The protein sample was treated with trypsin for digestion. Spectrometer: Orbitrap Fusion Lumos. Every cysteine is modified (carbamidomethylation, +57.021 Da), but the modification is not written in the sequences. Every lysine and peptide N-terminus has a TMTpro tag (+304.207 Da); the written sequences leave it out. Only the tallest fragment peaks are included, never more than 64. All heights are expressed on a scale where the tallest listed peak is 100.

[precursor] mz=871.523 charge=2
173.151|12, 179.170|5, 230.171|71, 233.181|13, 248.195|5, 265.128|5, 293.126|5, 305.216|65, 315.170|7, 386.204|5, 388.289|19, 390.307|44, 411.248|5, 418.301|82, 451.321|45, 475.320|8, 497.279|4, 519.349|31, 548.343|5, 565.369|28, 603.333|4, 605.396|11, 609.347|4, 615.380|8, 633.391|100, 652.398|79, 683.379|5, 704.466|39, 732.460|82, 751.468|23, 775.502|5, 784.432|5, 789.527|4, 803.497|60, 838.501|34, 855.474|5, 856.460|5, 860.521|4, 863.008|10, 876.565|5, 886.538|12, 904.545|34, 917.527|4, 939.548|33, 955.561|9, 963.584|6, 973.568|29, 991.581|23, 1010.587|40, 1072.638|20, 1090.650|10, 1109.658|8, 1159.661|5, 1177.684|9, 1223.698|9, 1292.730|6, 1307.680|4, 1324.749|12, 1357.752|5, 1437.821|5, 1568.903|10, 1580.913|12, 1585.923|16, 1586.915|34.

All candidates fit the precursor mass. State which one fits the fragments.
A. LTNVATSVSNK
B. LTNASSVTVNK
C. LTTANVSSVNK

Best fit: A
The b and y ions that match come to 19 for A, 9 for B and 11 for C.

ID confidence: 0.99
Ion assignments:
305.216  cleaved tag
315.170  internal TNV
386.204  internal TNVA
390.307  a_1
418.301  b_1
451.321  y_1
497.279  y_7-NH3++
519.349  b_2
548.343  y_2-NH3
565.369  y_2
605.396  a_3
615.380  b_3-H2O
633.391  b_3
652.398  y_3
704.466  a_4
732.460  b_4
751.468  y_4
775.502  a_5
803.497  b_5
838.501  y_5
863.008  p-NH3++
886.538  b_6-H2O
904.545  b_6
939.548  y_6
963.584  a_7
973.568  b_7-H2O
991.581  b_7
1010.587  y_7
1072.638  b_8-H2O
1090.650  b_8
1109.658  y_8
1159.661  b_9-H2O
1177.684  b_9
1223.698  y_9
1324.749  y_10